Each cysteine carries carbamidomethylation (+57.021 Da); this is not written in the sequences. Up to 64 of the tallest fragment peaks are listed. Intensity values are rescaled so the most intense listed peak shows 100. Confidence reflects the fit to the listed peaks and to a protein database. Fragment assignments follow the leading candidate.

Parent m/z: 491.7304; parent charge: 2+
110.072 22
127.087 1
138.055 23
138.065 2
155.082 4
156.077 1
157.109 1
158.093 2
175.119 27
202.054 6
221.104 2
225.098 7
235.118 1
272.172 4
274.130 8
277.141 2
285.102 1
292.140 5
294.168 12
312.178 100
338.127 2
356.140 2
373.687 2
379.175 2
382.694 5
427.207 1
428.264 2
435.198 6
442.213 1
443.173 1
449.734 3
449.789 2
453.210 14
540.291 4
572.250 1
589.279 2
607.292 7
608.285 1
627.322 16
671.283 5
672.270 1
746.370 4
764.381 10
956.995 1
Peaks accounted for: 175.119 y1; 312.178 y2; 427.207 y3; 540.291 y4; 627.322 y5; 764.381 y6; 382.694 y6^2+; 356.140 b3; 443.173 b4; 671.283 b6; 157.109 y1-H2O; 158.093 y1-NH3; 294.168 y2-H2O; 746.370 y6-H2O; 373.687 y6-H2O^2+; 155.082 b2-CH4SO; 292.140 b3-CH4SO; 338.127 b3-H2O; 379.175 b4-CH4SO; 225.098 internal-HS; 285.102 internal-M(+15.99)H; 453.210 internal-HSLD; 110.072 immonium H
Candidate peptides:
* AM(+15.99)HSLDHR (prob. 0.99)
Modifications: oxidation on M2
Formula: C39H63N15O13S
Calculated mass: 981.4450 Da
Precursor mass error: +1.2 ppm
Matched intensity: 76%
Backbone bonds with an ion: 6 of 7
Protein: Activated CDC42 kinase 1 (TNK2, Q07912)
Residues: 180-187
Measured neutral mass: 981.446 Da

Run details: The sample was taken from Homo sapiens. Ions fragmented via HCD.